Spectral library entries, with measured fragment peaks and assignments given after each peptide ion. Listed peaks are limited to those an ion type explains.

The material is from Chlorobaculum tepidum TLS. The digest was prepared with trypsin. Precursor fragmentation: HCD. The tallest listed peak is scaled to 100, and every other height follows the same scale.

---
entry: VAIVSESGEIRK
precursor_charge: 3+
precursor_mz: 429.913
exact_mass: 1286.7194
msms:
  - [585.336, 100, "y5-NH3+"]
  - [905.468, 79, "y8+"]
  - [689.394, 41, "y6+"]
  - [185.165, 32, "internal IV-CO"]
  - [1004.538, 25, "y9+"]
  - [818.435, 19, "y7+"]
  - [602.361, 17, "y5+"]
  - [213.159, 16, "internal IV"]
  - [185.128, 16, "internal AI"]
  - [416.298, 14, "y3+"]
  - [187.108, 11, "internal VS"]
  - [217.082, 11, "internal SE"]
  - [284.196, 8, "b3+"]
  - [453.238, 8, "y8++"]
ID confidence: very high, 98%

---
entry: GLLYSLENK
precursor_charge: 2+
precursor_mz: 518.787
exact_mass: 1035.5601
msms:
  - [753.377, 100, "y6+"]
  - [590.314, 80, "y5+"]
  - [261.156, 46, "y2+"]
  - [866.461, 43, "y7+"]
  - [249.160, 32, "internal LY-CO"]
  - [284.197, 22, "b3+"]
  - [372.188, 21, "y3-H2O+"]
  - [390.199, 18, "y3+"]
  - [503.282, 15, "y4+"]
  - [346.176, 15, "internal LYS-H2O"]
  - [201.123, 14, "internal SL"]
  - [364.187, 11, "internal LYS"]
  - [244.129, 9, "y2-NH3+"]
  - [735.364, 9, "y6-H2O+"]
  - [277.155, 8, "internal LY"]
  - [493.229, 5, "internal YSLE"]
  - [373.172, 5, "y3-NH3+"]
  - [251.102, 5, "internal YS"]
ID confidence: very high, 99%

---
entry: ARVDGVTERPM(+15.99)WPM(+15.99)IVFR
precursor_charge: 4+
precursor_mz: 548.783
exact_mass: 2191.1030
msms:
  - [534.340, 100, "y4+"]
  - [614.809, 84, "b11++"]
  - [708.351, 77, "b12++ isotope"]
  - [421.255, 70, "y3+"]
  - [707.848, 68, "b12++"]
  - [499.261, 68, "b5+"]
  - [617.377, 44, "y5-CH4SO+"]
  - [765.898, 42, "y12-CH4SO++"]
  - [714.429, 40, "y6-CH4SO+"]
  - [492.765, 39, "b9++"]
  - [389.718, 39, "y6++"]
  - [778.428, 35, "y6+"]
  - [442.239, 33, "b4+"]
  - [322.187, 32, "y2+"]
  - [797.899, 29, "y12++"]
  - [681.373, 27, "y5+"]
  - [245.095, 24, "internal PM(+15.99)"]
  - [533.285, 22, "b10-NH3++ isotope"]
  - [532.780, 21, "b10-NH3++"]
  - [598.331, 18, "b6+"]
ID confidence: very high, 99%

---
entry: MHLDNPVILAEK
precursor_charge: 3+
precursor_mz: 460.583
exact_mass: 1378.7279
msms:
  - [611.260, 100, "b5+"]
  - [573.361, 48, "y5+"]
  - [347.192, 34, "y3+"]
  - [269.106, 33, "b2+"]
  - [276.155, 23, "y2+"]
  - [258.145, 20, "y2-H2O+"]
  - [346.143, 19, "b6-NH3++"]
  - [199.180, 18, "internal IL-CO"]
  - [227.175, 18, "internal IL"]
  - [497.217, 10, "b4+"]
  - [382.190, 10, "b3+"]
  - [185.128, 10, "internal LA"]
  - [594.234, 10, "b5-NH3+"]
  - [201.123, 9, "internal LD-CO"]
  - [583.268, 9, "a5+"]
  - [314.172, 9, "internal LAE"]
  - [480.218, 7, "internal HLDN"]
  - [298.213, 7, "internal ILA"]
  - [229.117, 6, "internal LD"]
ID confidence: very high, 99%